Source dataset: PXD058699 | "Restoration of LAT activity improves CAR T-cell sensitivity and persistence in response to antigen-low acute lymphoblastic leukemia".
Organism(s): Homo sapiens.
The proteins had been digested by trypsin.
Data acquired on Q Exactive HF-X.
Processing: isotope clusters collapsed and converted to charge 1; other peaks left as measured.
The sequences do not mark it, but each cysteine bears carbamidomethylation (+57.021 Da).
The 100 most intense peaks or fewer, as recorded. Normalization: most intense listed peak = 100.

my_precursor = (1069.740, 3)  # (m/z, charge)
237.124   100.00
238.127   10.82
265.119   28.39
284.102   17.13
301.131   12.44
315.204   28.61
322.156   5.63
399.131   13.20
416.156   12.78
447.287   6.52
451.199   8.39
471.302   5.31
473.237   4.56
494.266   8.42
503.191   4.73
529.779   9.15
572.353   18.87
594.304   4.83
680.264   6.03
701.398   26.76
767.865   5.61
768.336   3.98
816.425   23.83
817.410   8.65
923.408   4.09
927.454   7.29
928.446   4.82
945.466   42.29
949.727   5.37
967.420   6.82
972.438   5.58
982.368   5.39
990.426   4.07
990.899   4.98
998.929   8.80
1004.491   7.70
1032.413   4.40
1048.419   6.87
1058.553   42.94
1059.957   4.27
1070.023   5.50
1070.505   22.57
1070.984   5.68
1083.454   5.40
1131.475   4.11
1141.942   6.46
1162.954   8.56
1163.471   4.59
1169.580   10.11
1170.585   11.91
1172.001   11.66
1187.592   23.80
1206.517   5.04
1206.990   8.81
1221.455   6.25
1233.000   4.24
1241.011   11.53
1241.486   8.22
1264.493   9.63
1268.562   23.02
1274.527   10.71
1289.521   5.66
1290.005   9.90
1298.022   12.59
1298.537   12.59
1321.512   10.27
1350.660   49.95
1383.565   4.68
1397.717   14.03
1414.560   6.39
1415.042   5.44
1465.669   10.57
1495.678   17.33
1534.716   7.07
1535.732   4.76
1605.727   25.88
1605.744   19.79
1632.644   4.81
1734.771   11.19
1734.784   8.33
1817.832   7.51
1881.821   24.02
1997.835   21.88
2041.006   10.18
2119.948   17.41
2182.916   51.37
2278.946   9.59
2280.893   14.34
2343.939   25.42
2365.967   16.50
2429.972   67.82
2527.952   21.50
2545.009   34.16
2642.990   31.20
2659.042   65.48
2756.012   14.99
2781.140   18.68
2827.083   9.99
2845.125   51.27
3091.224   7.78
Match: TYWNDSCGEDM(ox)EAS(ph)DYELEDETRPAK
Reliability: 99%
Also possible: none
Chemical formula: C129H188N33O57PS2; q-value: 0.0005; Protein's organism: Homo sapiens; Residues whose order the peaks leave open: T1-Y2, S6-C7, G8-S14, P24-K26
Annotated peaks:
a2+	237.124
a2+ M+1	238.127
b2+	265.119
internal WN	301.131
y3+	315.204
internal WND	416.156
b3+	451.199
y4+	471.302
y8++	473.237
internal WNDS	503.191
y9++	529.779
y5+	572.353
y10++	594.304
b5+	680.264
y6+	701.398
y13-H3PO4++	767.865
y7+	816.425
y8-H2O+	927.454
y8-NH3+	928.446
y8+	945.466
y17-H3PO4++	998.929
y9+	1058.553
y10-H2O+	1169.580
y10-H2O+ M+1	1170.585
y10+	1187.592
y21++	1264.493
y11+	1350.660
y12+	1465.669
y13-H3PO4+	1534.716
y13-H3PO4+ M+1	1535.732
y14-H3PO4+	1605.744
y15-H3PO4+	1734.784
y16-H3PO4+	1881.821
y19-H3PO4+	2182.916
y19+	2280.893
y21-H3PO4+	2429.972
y21+	2527.952
y22-H3PO4+	2545.009
y22+	2642.990
y23-H3PO4+	2659.042
y24-H3PO4+	2845.125